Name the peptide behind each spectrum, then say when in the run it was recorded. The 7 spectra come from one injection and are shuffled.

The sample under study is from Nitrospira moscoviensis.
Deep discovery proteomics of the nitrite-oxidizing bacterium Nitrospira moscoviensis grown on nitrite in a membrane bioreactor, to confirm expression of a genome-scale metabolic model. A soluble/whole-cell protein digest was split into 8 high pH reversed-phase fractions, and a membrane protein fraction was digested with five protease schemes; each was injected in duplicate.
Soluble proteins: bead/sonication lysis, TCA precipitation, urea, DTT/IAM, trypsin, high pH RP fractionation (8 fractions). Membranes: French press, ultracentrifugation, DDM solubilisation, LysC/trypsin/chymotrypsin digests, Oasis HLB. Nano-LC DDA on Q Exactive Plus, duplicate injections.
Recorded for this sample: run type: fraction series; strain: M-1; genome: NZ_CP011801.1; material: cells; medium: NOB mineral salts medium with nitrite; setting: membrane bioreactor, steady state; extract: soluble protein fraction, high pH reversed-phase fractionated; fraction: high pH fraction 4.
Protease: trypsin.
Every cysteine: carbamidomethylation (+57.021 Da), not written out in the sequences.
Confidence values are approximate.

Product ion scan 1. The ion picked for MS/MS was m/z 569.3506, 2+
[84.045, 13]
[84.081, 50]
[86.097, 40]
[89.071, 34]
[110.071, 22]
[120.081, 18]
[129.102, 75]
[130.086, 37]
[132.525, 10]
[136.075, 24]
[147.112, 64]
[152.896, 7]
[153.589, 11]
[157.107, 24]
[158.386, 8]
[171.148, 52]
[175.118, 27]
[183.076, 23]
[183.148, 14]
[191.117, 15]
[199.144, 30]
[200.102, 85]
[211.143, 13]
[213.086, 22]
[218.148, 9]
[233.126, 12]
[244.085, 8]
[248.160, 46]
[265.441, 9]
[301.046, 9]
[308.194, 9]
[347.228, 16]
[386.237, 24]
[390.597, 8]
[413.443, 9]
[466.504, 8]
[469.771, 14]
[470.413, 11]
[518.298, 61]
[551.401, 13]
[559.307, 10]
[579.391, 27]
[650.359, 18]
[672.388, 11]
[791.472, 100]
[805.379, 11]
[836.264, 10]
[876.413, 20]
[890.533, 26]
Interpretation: RPIIVPDVTK
Assignment confidence: 99%
Assigned peaks: 84.081 is immonium K-NH3; 86.097 is immonium L/I; 129.102 is y1-H2O; 130.086 is y1-NH3; 147.112 is y1; 248.160 is y2; 347.228 is y3; 386.237 is y7²⁺; 551.401 is a5; 559.307 is y5; 579.391 is b5; 791.472 is b7; 890.533 is b8
Recorded at 33.1 min

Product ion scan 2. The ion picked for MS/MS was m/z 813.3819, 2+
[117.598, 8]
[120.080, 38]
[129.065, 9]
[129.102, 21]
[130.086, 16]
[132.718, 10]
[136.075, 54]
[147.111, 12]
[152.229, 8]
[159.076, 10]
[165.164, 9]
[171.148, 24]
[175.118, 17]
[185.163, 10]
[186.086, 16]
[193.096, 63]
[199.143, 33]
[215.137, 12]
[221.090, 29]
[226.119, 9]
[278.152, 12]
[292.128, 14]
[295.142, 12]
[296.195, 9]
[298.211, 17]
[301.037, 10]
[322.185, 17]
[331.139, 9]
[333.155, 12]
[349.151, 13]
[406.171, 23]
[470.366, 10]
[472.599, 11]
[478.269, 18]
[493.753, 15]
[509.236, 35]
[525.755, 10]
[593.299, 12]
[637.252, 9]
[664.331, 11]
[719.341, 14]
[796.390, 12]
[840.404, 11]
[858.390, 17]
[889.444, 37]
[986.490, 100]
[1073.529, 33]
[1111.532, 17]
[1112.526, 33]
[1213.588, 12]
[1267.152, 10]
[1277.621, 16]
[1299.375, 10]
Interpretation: GYQGFSPPQADSLMK
Assignment confidence: 99%
Assigned peaks: 120.080 is immonium F; 129.102 is y1-H2O; 130.086 is y1-NH3; 136.075 is immonium Y; 147.111 is y1; 186.086 is int(QG); 193.096 is a2; 221.090 is b2; 226.119 is int(PQ); 278.152 is y2; 292.128 is int(YQ); 331.139 is b3-H2O; 333.155 is int(QGF); 349.151 is b3; 406.171 is b4; 478.269 is y4; 493.753 is y9²⁺; 509.236 is int(PPQAD); 593.299 is y5; 664.331 is y6; 889.444 is y8; 986.490 is y9; 1073.529 is y10; 1277.621 is y12
Recorded at 64.7 min

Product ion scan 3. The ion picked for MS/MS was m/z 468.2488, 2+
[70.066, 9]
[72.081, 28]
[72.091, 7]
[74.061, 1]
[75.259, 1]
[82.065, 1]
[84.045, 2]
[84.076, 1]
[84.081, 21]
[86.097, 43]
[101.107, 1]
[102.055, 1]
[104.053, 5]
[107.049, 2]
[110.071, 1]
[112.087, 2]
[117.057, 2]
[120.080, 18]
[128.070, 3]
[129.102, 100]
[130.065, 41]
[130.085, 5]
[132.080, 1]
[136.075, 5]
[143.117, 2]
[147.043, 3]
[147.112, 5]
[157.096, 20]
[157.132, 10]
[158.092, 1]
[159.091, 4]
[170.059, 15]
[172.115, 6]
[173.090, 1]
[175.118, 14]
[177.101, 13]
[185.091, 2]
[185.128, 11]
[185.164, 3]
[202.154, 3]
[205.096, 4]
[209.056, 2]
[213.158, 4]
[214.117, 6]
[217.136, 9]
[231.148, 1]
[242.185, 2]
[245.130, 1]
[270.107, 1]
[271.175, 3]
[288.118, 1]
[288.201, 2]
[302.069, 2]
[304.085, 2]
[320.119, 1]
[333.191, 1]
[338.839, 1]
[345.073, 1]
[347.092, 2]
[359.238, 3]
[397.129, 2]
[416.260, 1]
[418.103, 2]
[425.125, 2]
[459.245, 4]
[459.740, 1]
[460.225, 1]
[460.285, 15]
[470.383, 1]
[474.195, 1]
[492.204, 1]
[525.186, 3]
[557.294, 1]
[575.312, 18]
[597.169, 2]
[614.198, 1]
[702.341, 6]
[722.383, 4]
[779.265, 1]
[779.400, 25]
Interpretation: GVGFDTALR
Assignment confidence: 99%
Assigned peaks: 72.081 is immonium V; 74.061 is immonium T; 86.097 is immonium L/I; 112.087 is immonium R-NH3; 120.080 is immonium F; 129.102 is a2; 157.096 is b2; 157.132 is int(AL-CO); 158.092 is y1-NH3; 173.090 is int(TA); 175.118 is y1; 177.101 is int(GF-CO); 185.128 is int(AL); 205.096 is int(GF); 214.117 is b3; 270.107 is int(DTA-H2O); 271.175 is y2-NH3; 288.118 is int(DTA); 288.201 is y2; 359.238 is y3; 459.245 is prec-H2O²⁺; 459.740 is prec-NH3²⁺; 460.285 is y4; 575.312 is y5; 722.383 is y6; 779.400 is y7
Recorded at 42.8 min

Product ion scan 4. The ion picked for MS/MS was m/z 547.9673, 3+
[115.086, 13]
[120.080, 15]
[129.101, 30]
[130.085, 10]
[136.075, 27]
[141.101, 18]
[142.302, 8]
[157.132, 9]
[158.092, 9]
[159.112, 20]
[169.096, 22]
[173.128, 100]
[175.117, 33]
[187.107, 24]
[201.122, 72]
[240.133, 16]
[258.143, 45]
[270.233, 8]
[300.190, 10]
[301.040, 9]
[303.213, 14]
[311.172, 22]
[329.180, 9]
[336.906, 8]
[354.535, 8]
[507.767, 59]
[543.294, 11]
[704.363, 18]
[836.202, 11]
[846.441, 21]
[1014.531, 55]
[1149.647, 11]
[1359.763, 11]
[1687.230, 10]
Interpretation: SLVSVAAPAAAGQSEKR
Assignment confidence: 99%
Assigned peaks: 141.101 is int(AP-CO); 158.092 is y1-NH3; 159.112 is int(VS-CO); 169.096 is int(AP); 173.128 is a2; 175.117 is y1; 187.107 is int(VS); 201.122 is b2; 240.133 is int(AAP); 258.143 is int(EK); 300.190 is b3; 303.213 is y2; 311.172 is int(AAPA); 329.180 is int(SVAA); 507.767 is y10²⁺; 543.294 is y11²⁺; 704.363 is y6; 846.441 is y8; 1014.531 is y10
Recorded at 34.3 min

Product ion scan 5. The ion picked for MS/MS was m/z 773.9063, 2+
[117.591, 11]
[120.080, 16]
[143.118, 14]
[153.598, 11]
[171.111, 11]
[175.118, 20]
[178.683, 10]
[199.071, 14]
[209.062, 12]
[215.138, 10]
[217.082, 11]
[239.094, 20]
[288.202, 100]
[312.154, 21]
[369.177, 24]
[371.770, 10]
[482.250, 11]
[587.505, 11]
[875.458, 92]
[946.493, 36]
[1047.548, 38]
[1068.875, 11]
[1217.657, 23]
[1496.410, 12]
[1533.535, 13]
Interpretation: ESLGLTAPEFVDLR
Assignment confidence: 99%
Assigned peaks: 120.080 is immonium F; 143.118 is int(LG-CO); 171.111 is int(LG); 175.118 is y1; 199.071 is b2-H2O; 215.138 is int(LT); 217.082 is b2; 288.202 is y2; 312.154 is b3-H2O; 369.177 is b4-H2O; 875.458 is y7; 946.493 is y8; 1047.548 is y9; 1217.657 is y11
Recorded at 83.1 min

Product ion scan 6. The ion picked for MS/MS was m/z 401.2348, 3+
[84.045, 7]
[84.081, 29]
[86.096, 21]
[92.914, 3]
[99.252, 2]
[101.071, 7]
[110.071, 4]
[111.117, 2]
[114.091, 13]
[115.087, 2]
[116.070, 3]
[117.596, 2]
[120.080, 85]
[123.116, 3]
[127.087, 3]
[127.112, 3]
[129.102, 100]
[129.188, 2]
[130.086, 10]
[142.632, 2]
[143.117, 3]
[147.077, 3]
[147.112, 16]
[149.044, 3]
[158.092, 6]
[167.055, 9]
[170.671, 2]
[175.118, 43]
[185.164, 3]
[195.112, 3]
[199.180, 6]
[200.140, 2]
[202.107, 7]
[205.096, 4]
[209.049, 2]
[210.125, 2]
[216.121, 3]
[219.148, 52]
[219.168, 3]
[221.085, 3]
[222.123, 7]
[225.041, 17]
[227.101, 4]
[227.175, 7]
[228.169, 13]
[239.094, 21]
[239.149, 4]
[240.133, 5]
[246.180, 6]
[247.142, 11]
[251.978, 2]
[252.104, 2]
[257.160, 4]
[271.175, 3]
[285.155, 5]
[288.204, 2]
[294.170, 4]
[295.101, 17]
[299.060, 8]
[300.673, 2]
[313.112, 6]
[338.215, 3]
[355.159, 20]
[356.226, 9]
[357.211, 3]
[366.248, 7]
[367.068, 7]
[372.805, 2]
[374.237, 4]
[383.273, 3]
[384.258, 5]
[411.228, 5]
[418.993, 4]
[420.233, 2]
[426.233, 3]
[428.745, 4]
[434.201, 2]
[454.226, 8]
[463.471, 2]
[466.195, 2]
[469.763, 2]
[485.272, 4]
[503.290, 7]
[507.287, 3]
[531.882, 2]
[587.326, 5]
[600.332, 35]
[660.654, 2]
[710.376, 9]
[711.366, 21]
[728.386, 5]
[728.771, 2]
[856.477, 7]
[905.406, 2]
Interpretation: VFVKQPEQVK
Assignment confidence: 99%
Assigned peaks: 84.045 is immonium E-H2O; 84.081 is immonium K-NH3; 101.071 is immonium Q; 120.080 is immonium F; 129.102 is y1-H2O; 130.086 is y1-NH3; 147.112 is y1; 219.148 is a2; 228.169 is y2-H2O; 246.180 is y2; 247.142 is b2; 300.673 is y5²⁺; 355.159 is int(QPE); 356.226 is y3-H2O; 357.211 is y3-NH3; 374.237 is y3; 420.233 is y7-NH3²⁺; 428.745 is y7²⁺; 454.226 is int(PEQV); 469.763 is b8-H2O²⁺; 485.272 is y4-H2O; 503.290 is int(FVKQ); 600.332 is y5; 710.376 is y6-H2O; 711.366 is y6-NH3; 728.386 is y6; 856.477 is y7
Recorded at 20.5 min

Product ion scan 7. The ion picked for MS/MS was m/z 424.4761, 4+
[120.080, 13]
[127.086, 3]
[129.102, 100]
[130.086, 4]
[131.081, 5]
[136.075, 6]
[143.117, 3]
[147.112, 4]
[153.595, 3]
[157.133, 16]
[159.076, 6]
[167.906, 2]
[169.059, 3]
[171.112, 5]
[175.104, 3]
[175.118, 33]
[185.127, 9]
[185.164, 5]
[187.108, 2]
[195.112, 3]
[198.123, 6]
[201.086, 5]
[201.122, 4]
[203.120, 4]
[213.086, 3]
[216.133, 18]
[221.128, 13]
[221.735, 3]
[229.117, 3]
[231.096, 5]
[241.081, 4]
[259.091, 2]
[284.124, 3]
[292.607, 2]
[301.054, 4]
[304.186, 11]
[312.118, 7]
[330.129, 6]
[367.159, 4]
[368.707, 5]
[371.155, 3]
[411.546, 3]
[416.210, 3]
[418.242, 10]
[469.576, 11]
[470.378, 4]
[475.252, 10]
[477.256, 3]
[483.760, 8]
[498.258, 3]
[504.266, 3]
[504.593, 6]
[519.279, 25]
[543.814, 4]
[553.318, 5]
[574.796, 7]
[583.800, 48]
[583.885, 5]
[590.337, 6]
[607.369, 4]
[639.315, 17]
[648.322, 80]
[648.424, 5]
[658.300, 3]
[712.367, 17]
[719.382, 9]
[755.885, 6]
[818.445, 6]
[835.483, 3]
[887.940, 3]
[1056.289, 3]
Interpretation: IASKEEAMVEIYRR
Assignment confidence: 99%
Assigned peaks: 131.081 is int(AS-CO); 136.075 is immonium Y; 157.133 is a2; 159.076 is int(AS); 175.118 is y1; 185.127 is b2; 198.123 is int(SK-H2O); 201.086 is int(EA); 201.122 is int(VE-CO); 216.133 is int(SK); 229.117 is int(VE); 231.096 is int(EE-CO); 241.081 is int(EE-H2O); 259.091 is int(EE); 304.186 is y4²⁺; 312.118 is int(EEA-H2O); 330.129 is int(EEA); 368.707 is y5²⁺; 416.210 is int(ASKE); 418.242 is y6²⁺; 475.252 is y11³⁺; 477.256 is y3-NH3; 483.760 is y7²⁺; 519.279 is y8²⁺; 574.796 is y9-H2O²⁺; 583.800 is y9²⁺; 590.337 is y4-NH3; 607.369 is y4; 639.315 is y10-H2O²⁺; 648.322 is y10²⁺; 712.367 is y11²⁺; 719.382 is y5-NH3; 755.885 is y12²⁺; 818.445 is y6-NH3; 835.483 is y6
Recorded at 40.3 min